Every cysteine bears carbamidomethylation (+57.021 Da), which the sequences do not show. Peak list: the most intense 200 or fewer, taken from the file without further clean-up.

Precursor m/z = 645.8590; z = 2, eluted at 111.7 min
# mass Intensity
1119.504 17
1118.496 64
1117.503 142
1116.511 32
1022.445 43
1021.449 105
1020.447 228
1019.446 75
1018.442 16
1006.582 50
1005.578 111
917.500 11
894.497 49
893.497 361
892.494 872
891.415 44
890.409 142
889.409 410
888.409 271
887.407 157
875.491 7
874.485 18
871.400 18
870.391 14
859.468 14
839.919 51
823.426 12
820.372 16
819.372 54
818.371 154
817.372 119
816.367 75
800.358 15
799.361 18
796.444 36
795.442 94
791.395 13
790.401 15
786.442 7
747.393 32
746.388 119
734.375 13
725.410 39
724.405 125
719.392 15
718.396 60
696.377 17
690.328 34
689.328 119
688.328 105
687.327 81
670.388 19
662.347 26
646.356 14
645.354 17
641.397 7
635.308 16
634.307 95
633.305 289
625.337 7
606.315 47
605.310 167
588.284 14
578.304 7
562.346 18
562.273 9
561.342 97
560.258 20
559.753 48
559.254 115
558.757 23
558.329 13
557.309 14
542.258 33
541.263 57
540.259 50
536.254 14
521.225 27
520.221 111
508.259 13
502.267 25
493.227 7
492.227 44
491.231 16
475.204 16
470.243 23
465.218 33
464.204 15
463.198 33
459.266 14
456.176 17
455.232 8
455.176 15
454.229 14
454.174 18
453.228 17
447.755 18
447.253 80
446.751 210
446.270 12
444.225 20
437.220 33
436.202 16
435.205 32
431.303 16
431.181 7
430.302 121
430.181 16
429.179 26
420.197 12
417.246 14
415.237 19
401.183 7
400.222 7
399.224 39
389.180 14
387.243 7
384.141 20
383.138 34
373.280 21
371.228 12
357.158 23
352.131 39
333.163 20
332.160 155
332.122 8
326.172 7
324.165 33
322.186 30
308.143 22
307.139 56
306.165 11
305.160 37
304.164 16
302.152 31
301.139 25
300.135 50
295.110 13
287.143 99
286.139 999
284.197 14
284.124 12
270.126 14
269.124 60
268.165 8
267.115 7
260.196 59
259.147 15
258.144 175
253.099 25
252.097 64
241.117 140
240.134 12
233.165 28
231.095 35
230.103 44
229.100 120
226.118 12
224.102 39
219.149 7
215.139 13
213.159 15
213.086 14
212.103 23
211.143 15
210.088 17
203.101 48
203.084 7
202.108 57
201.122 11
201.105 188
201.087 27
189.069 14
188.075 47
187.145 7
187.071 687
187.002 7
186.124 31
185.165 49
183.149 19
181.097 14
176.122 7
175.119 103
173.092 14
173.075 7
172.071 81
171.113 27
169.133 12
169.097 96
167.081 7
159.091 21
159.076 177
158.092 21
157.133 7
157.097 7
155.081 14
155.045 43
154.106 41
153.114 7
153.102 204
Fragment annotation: 260.196 = y2 +IK, 373.280 = y3 +L, 430.302 = y4 +G, 561.342 = y5 +M, 724.405 = y6 +Y, 795.442 = y7 +A, 892.494 = y8 +P, 446.751 = y8++, 1005.578 = y9 +I, 187.071 = b2 +DA, 286.139 = b3 +V, 399.224 = b4 +I, 159.076 = a2, 258.144 = a3, 371.228 = a4, 169.097 = int PA, 171.113 = int AV, 183.149 = int IP-CO, 185.165 = int VI-CO, 189.069 = int MG, 211.143 = int IP, 213.159 = int VI, 267.115 = int YM-CO, 284.197 = int AVI, 295.110 = int YM, 302.152 = int MGL, 332.160 = int PAY, 352.131 = int YMG, 415.237 = int MGLI, 463.198 = int PAYM, 465.218 = int YMGL, 520.221 = int PAYMG, 633.305 = int PAYMGL, 188.075 = b2 M+1, 259.147 = a3 M+1, 287.143 = b3 M+1, 333.163 = int PAY M+1, 431.303 = y4 M+1, 447.253 = y8++ M+1, 447.755 = y8++ M+2, 464.204 = int PAYM M+1, 521.225 = int PAYMG M+1, 562.346 = y5 M+1, 634.307 = int PAYMGL M+1, 635.308 = int PAYMGL M+2, 725.410 = y6 M+1, 796.444 = y7 M+1, 893.497 = y8 M+1, 894.497 = y8 M+2, 1006.582 = y9 M+1
Suggested sequence: DAVIPAYMGLIK, probability 99%
Formula: C60H99N13O16S | Precursor error: -1.5 ppm | Explained intensity: 48% | Stretches of unproven order: D1-A2, I11-K12

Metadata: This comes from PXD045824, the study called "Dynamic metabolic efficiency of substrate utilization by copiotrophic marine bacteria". Species listed for the study: Alteromonas macleodii and Ruegeria pomeroyi DSS-3. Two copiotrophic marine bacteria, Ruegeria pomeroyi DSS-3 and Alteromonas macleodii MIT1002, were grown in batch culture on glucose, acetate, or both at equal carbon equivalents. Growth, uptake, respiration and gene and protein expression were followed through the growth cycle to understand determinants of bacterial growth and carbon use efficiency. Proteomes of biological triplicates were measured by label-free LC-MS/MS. Enzymatic digestion was performed using trypsin. Acquired on Orbitrap Fusion.